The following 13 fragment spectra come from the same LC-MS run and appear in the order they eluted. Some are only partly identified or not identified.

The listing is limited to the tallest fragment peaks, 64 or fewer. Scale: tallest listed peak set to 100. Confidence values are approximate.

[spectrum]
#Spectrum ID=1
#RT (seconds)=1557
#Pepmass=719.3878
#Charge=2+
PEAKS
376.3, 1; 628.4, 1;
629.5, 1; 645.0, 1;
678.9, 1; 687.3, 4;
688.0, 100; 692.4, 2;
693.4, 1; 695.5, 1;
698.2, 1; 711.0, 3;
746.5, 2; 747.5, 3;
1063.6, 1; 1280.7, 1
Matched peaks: y1 +K(tmt) 376.3, b4 692.4
Peptide: (tmt)-AEM(ox)DEQIK(tmt)
Confidence: probable, 90%
Theoretical neutral mass: 1436.7587 Da | Backbone bonds with an ion: 2 of 7 | Neutral mass: 1436.761 Da | Order not shown by the fragments: A1-D4, E5-I7

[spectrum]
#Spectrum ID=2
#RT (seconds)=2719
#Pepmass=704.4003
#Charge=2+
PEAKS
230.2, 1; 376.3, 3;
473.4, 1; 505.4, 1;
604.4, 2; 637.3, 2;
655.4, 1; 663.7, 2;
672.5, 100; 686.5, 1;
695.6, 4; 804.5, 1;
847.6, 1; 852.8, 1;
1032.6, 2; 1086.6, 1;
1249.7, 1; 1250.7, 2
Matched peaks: y1 +K(tmt) 376.3, y2 +E 505.4, y3 +V 604.4, b5 804.5, b7 +VE 1032.6, p-H2O++ 695.6
Peptide: (tmt)-AM(ox)LNEVEK(tmt)
Confidence: probable, 90%
Theoretical neutral mass: 1406.7845 Da | Backbone bonds with an ion: 3 of 7 | Neutral mass: 1406.786 Da | Order not shown by the fragments: A1-E5

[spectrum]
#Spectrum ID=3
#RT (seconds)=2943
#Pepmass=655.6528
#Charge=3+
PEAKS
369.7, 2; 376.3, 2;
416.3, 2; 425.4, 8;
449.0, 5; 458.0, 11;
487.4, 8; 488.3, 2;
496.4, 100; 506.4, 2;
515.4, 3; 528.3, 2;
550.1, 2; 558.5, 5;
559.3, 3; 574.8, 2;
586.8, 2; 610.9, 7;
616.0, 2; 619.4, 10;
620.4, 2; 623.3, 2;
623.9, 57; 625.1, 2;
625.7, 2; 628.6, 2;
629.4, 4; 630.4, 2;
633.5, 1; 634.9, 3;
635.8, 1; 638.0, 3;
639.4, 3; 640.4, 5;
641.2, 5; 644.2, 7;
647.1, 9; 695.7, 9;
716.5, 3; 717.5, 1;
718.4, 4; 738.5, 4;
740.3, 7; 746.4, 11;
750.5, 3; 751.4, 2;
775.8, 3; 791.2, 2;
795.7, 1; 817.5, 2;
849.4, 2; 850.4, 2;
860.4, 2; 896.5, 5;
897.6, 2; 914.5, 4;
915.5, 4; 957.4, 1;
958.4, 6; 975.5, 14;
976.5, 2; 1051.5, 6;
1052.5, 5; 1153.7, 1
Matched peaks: y4 487.4, y5 +A 558.5, y6 +A 629.4, y7 +S 716.5, y9 +PT 914.5, y9++ 458.0, y10++ +D 515.4, b4 750.5, b5 +V 849.4, b7 +SD 1051.5, b8++ +P 574.8, b11-H2O++ 695.7, y4 M+1 488.3, y6 M+1 630.4, y7 M+1 717.5, b5 M+1 850.4, b7 M+1 1052.5
Peptide: (tmt)-M(ox)DEEVSDPTSAAAQLR
Confidence: probable, 90%
Theoretical neutral mass: 1963.9360 Da | Backbone bonds with an ion: 9 of 15 | Neutral mass: 1963.937 Da | Order not shown by the fragments: M1-E4, A13-R16

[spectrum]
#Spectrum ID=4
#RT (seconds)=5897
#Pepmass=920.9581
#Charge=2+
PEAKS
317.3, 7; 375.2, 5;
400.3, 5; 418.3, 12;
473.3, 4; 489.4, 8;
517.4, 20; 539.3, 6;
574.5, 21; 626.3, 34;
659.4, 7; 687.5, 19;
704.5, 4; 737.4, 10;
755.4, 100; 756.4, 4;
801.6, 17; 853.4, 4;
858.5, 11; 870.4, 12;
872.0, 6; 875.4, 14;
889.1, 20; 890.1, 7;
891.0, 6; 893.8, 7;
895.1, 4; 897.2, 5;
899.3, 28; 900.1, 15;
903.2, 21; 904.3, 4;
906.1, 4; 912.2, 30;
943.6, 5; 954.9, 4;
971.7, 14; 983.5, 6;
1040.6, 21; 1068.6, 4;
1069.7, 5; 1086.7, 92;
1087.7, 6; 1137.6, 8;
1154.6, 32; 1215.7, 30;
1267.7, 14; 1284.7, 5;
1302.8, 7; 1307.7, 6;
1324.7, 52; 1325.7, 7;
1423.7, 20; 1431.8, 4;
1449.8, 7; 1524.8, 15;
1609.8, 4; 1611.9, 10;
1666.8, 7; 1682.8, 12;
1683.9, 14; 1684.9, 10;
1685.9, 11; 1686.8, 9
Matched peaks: y4 539.3, y5 +S 626.3, y6 +E 755.4, y7 +D 870.4, y8 +L 983.5, y9 +G 1040.6, y10 +N 1154.6, y11 +L 1267.7, y12 +G 1324.7, y13 +V 1423.7, y14 +T 1524.8, b1 +(tmt)-S 317.3, b2 +T 418.3, b3 +V 517.4, b4 +G 574.5, b5 +L 687.5, b6 +N 801.6, b7 +G 858.5, b8 +L 971.7, b9 +D 1086.7, b10 +E 1215.7, b11 +S 1302.8, b12 +F 1449.8, b13 +C(cam) 1609.8, b14 +G 1666.8, y3-NH3 375.2, y6-H2O 737.4, y7-NH3 853.4, y10-NH3 1137.6, y12-NH3 1307.7, b2-H2O 400.3, b9-H2O 1068.6, b9-NH3 1069.7, b11-H2O 1284.7, b12-H2O 1431.8, a3 489.4, a5 659.4, a8 943.6, p-H2O++ 912.2, y6 M+1 756.4, b9 M+1 1087.7, y12 M+1 1325.7
Peptide: (tmt)-STVGLNGLDESFC(cam)GR
Confidence: secure, 99%
Theoretical neutral mass: 1839.8988 Da | Backbone bonds with an ion: 14 of 14 | Neutral mass: 1839.902 Da | Order not shown by the fragments: none

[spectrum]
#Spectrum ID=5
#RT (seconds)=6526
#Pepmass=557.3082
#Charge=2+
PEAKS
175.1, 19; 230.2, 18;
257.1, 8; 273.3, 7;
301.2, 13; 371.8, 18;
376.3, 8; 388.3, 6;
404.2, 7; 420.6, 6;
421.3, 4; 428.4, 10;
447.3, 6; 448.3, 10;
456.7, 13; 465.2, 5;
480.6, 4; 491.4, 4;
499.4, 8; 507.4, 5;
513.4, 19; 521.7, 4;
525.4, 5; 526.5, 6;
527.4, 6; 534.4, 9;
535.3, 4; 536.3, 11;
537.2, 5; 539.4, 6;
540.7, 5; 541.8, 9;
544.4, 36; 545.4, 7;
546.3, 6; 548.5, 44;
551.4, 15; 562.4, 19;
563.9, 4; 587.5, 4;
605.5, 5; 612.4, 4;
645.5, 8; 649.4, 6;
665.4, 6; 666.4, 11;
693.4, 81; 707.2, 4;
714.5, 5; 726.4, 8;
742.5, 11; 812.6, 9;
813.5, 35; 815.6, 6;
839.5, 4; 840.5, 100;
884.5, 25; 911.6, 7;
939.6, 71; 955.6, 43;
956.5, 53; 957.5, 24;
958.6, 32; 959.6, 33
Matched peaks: y1 +R 175.1, y3 +FV 421.3, y5 +NM 666.4, y6 +F 813.5, b1 +(tmt)-A 301.2, b2 +F 448.3, b3 +N 562.4, b4 +M 693.4, b5 +F 840.5, b6 +V 939.6, y2-NH3 257.1, y3-NH3 404.2, y5-NH3 649.4, b3-H2O 544.4, a1 273.3, a3 534.4, a4 665.4, a6 911.6, p-H2O++ 548.5
Peptide: (tmt)-AFNMFVR
Confidence: secure, 99%
Theoretical neutral mass: 1112.6004 Da | Backbone bonds with an ion: 6 of 6 | Neutral mass: 1112.602 Da | Order not shown by the fragments: none

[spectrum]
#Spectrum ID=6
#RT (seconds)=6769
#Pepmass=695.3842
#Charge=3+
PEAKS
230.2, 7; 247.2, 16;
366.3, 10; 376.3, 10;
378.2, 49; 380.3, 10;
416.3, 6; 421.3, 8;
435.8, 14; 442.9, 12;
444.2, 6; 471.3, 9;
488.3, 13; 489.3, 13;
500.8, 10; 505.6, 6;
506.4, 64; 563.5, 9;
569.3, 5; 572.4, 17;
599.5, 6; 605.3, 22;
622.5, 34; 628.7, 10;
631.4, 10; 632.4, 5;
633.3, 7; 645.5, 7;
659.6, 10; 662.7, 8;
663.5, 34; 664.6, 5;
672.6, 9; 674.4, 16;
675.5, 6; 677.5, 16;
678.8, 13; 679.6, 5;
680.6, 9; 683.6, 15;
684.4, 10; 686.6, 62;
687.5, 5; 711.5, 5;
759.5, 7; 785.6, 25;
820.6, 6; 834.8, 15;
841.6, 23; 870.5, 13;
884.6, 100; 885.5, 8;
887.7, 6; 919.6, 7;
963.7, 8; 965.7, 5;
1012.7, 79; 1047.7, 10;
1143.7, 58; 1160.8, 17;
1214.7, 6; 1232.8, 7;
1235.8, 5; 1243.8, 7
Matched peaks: y5 631.4, y7 +PL 841.6, y7++ 421.3, y10++ +LNE 599.5, y11++ +Q 663.5, b3 +(tmt)-VSM(ox) 563.5, b5 +PV 759.5, b5++ 380.3, b6 +Q 887.7, b7++ +L 500.8, b9 +NE 1243.8, b9++ 622.5, b6-NH3 870.5, y14++ or b13++ 834.8
Peptide: (tmt)-VSM(ox)PVQLNEPLNTLQR
Confidence: probable, 90%
Theoretical neutral mass: 2083.1299 Da | Backbone bonds with an ion: 6 of 15 | Neutral mass: 2083.131 Da | Order not shown by the fragments: V1-M3, P4-V5, N8-E9, P10-L11, N12-R16

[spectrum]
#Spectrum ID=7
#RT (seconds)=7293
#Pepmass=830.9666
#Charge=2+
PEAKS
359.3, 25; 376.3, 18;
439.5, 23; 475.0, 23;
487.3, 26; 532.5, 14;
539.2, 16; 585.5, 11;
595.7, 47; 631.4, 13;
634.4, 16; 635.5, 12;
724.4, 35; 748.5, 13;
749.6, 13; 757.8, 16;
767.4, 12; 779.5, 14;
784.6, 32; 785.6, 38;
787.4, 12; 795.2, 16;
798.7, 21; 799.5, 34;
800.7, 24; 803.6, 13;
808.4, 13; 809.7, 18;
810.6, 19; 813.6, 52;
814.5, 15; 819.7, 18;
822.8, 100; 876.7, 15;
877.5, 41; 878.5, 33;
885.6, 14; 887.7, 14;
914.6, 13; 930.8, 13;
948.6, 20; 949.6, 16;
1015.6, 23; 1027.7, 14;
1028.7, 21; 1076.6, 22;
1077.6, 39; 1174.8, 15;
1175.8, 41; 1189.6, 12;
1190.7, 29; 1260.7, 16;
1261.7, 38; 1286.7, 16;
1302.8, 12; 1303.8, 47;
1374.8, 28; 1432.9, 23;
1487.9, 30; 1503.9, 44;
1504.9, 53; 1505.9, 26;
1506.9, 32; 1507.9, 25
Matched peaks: y5 585.5, y7 +AQ 784.6, y9 +NE 1027.7, y10 +F 1174.8, y11 +Q 1302.8, b1 +(tmt)-E 359.3, b2 +Q 487.3, b3 +F 634.4, b4 +N 748.5, b5 +E 877.5, b6 +A 948.6, b7 +Q 1076.6, b8 +L 1189.6, b9 +A 1260.7
Peptide: (tmt)-EQFNEAQLALIR
Confidence: secure, 99%
Theoretical neutral mass: 1659.9147 Da | Backbone bonds with an ion: 9 of 11 | Neutral mass: 1659.919 Da | Order not shown by the fragments: L10-R12

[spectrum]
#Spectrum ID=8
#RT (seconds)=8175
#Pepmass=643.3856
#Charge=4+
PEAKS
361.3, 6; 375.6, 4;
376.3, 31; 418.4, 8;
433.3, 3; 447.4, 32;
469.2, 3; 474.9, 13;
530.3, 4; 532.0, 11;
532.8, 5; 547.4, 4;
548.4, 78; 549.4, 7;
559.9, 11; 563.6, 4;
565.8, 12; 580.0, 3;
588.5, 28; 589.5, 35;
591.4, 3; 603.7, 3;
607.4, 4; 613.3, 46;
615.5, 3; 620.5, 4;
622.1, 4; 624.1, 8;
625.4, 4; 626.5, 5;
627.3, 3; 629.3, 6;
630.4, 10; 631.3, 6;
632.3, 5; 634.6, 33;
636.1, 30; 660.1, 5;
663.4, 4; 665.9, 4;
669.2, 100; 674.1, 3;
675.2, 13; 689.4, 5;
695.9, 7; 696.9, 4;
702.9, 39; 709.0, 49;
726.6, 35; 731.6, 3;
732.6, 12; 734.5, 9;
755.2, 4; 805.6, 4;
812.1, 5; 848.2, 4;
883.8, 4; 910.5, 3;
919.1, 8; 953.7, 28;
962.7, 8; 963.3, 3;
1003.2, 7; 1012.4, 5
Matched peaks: y1 +K(tmt) 376.3, y2 +A 447.4, y3 +T 548.4, y5 +SV 734.5, y6 +A 805.6, y14++ 812.1, b6++ 418.4, b7++ +L 474.9, b9++ +NL 588.5, b14++ 848.2, b14+++ 565.8, b15+++ +A 589.5, b16++ +A 919.1, b16+++ 613.3, b17++ +S 962.7, b18+++ +V 675.2, b19+++ +T 709.0, b20+++ +A 732.6, y4-NH3 630.4, b17-H2O++ 953.7, b8++ or y9++ 532.0, y3 M+1 549.4, y4-NH3 M+1 631.3
Peptide: (tmt)-AVHLANLNLVPHSVAASVTAK(tmt)
Confidence: secure, 99%
Theoretical neutral mass: 2569.5110 Da | Backbone bonds with an ion: 10 of 20 | Neutral mass: 2569.513 Da | Order not shown by the fragments: A1-N6, N8-L9, V10-V14

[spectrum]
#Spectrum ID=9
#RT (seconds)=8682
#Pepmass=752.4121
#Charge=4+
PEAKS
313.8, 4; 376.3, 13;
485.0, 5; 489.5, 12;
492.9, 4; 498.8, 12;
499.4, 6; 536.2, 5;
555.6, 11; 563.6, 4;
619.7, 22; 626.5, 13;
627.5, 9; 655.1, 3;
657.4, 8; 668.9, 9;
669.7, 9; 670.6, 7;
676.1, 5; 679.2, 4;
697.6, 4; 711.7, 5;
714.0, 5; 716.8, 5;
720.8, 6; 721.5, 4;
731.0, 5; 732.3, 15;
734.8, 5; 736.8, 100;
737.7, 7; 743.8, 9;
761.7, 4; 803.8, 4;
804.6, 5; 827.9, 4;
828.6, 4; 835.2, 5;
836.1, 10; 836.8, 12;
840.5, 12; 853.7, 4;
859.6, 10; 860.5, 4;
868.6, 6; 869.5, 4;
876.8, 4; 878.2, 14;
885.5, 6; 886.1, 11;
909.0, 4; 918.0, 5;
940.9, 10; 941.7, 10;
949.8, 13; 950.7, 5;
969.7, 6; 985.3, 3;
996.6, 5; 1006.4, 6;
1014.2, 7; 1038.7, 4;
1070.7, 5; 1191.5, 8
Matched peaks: y1 +K(tmt) 376.3, y2 +L 489.5, y3 +H 626.5, y3++ 313.8, y5 +LE 868.6, y7 +GL 1038.7, y11++ 743.8, y13++ +GQ 836.1, b4 657.4, b6 +MA 859.6, b7 +H 996.6, b7++ 498.8, b10++ +IQV 668.9, b11++ +G 697.6, b20++ 1191.5, b22+++ +HL 878.2, b8++ or y8++ 555.6, y9++ or b9++ 619.7, b21+++ or y21-H2O+++ 840.5, y15++ or b15++ 949.8, b6 M+1 860.5
Peptide: (tmt)-LQGEMAHIQVGQM(ox)TQAGLLEHLK(tmt)
Confidence: secure, 98%
Theoretical neutral mass: 3005.6196 Da | Backbone bonds with an ion: 11 of 22 | Neutral mass: 3005.619 Da | Order not shown by the fragments: L1-E4, M5-A6, I8-V10, M13-A16, G17-L18, L19-E20

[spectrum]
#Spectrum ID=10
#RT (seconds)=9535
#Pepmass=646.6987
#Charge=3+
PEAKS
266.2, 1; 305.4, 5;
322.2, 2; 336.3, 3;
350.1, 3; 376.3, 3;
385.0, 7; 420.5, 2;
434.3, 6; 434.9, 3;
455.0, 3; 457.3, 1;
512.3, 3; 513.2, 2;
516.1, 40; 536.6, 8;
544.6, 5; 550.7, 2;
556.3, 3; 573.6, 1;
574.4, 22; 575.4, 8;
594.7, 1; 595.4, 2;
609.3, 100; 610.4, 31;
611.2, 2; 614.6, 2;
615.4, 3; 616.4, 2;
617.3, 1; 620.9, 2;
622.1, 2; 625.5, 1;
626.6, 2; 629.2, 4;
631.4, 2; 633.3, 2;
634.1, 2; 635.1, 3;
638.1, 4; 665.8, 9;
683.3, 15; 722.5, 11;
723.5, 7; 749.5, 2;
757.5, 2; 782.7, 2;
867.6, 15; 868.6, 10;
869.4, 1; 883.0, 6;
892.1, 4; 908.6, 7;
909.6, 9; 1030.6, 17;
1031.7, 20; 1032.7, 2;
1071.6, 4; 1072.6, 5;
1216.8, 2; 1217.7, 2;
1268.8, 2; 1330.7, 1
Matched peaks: y4 512.3, y5 +P 609.3, y5++ 305.4, y6 +L 722.5, y7 +W 908.6, y7++ 455.0, y8 +Y 1071.6, y8++ 536.6, y11++ +PPV 683.3, b4 574.4, b5++ +P 336.3, b7 +PV 867.6, b7++ 434.3, b8 +Y 1030.6, b8++ 516.1, b10++ +WL 665.8, b4-H2O 556.3, b4 M+1 575.4, y5 M+1 610.4, b7 M+1 868.6
Peptide: (tmt)-GSSLPPVYWLPSIHR
Confidence: secure, 99%
Theoretical neutral mass: 1937.0726 Da | Backbone bonds with an ion: 7 of 14 | Neutral mass: 1937.074 Da | Order not shown by the fragments: G1-L4, P6-V7, S12-R15

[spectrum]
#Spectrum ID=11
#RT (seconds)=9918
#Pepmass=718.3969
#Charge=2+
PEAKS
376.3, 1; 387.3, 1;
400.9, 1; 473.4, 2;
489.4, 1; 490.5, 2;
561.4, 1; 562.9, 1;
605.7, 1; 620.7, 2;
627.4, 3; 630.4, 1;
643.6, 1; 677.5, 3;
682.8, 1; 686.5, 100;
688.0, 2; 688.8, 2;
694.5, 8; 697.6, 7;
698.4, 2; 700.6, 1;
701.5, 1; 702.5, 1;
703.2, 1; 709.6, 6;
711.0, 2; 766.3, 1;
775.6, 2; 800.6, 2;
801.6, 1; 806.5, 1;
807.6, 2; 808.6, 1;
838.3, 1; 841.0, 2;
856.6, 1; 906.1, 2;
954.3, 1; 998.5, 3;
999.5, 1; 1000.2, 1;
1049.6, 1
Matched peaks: p-H2O++ 709.6
Peptide: (tmt)-MAEM(ox)LVELVR
Confidence: uncertain, 45%
Could also be: (tmt)-M(ox)AEMLVELVR - outside chance, 5%
Neutral mass: 1434.779 Da

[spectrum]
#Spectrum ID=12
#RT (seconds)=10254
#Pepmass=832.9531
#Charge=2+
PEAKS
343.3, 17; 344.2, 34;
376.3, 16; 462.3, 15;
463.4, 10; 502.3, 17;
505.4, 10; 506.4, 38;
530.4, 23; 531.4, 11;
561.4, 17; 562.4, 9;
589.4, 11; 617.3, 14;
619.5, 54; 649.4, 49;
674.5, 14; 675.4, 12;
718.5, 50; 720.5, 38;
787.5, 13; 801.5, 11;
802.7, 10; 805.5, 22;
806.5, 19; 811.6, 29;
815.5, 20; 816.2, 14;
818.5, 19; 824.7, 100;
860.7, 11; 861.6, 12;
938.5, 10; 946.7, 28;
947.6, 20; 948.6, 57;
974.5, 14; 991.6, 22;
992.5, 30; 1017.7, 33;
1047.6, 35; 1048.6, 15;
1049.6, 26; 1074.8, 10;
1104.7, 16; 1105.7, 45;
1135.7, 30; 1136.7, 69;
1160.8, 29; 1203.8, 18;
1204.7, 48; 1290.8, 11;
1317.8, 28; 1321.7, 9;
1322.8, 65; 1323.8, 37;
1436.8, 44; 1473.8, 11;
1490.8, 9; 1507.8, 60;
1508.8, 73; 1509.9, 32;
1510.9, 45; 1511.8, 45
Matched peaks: y4 462.3, y5 +V 561.4, y6 +I 674.5, y7 +W 860.7, y10 +STS 1135.7, y11 +W 1321.7, b1 +(tmt)-N 344.2, b2 +W 530.4, b3 +S 617.3, b4 +T 718.5, b5 +S 805.5, b6 +W 991.6, b7 +I 1104.7, b8 +V 1203.8, b11 +LSS 1490.8, b5-H2O 787.5, b6-NH3 974.5, b11-NH3 1473.8, a2 502.3, a3 589.4, b2 M+1 531.4
Peptide: (tmt)-NWSTSWIVLSSR
Confidence: secure, 99%
Theoretical neutral mass: 1663.8885 Da | Backbone bonds with an ion: 9 of 11 | Neutral mass: 1663.892 Da | Order not shown by the fragments: L9-S11

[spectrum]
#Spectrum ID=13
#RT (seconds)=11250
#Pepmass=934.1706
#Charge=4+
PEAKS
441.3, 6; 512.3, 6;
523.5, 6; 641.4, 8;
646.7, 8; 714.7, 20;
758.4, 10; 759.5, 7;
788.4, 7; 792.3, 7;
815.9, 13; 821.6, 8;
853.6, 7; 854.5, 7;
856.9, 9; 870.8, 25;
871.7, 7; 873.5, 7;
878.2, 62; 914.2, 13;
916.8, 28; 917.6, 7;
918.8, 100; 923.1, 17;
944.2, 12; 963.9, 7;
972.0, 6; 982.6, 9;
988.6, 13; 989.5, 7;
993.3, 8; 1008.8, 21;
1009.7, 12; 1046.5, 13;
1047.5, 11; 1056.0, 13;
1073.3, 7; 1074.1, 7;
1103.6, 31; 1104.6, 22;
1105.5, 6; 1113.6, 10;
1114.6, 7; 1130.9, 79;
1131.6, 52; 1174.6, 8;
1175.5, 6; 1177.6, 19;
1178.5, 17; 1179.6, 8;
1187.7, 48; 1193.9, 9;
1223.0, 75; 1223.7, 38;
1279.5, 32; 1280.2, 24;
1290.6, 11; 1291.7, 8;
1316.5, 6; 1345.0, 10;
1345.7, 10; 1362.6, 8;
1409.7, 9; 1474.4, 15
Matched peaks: y3 +EHR 441.3, y4 +A 512.3, y5 +E 641.4, y6 +M(ox) 788.4, y8 +EE 1046.5, y9 +M 1177.6, y10 +L 1290.6, y22+++ 878.2, b5 758.4, b6 +D 873.5, b7 +D 988.6, b8 +D 1103.6, b9 +A 1174.6, b11++ +PR 714.7, b14++ +PSQ 870.8, b15++ +F 944.2, b16++ +E 1008.8, b17++ +E 1073.3, b20++ +DLA 1223.0, b21++ +L 1279.5, b22++ +M 1345.0, b18++ or y28+++ 1130.9, b7 M+1 989.5, b8 M+1 1104.6, b9 M+1 1175.5, y9 M+1 1178.5, y10 M+1 1291.7
Peptide: (tmt)-GGLWDDDDAPRPSQFEEDLALMEEM(ox)EAEHR
Confidence: secure, 98%
Theoretical neutral mass: 3732.6511 Da | Backbone bonds with an ion: 17 of 29 | Neutral mass: 3732.653 Da | Order not shown by the fragments: G1-D5, P10-R11, P12-Q14, D18-A20, E28-R30

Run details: The biological material was derived from Homo sapiens. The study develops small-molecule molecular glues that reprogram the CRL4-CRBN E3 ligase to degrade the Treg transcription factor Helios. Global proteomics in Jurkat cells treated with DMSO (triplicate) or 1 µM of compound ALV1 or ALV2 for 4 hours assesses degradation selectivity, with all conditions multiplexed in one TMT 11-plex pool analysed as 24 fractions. Recorded for this sample: run type: fraction series; strain: Jurkat; material: cells; health: T-cell acute lymphoblastic leukemia cell line; time: 4 hours; tmt channels: vehicle (DMSO) x3, ALV1 1 µM, ALV2 1 µM; fraction: 16. Enzyme: trypsin. Acquired on Orbitrap Fusion Lumos with CID. Low-resolution MS/MS; allow 0.5 m/z on fragment masses.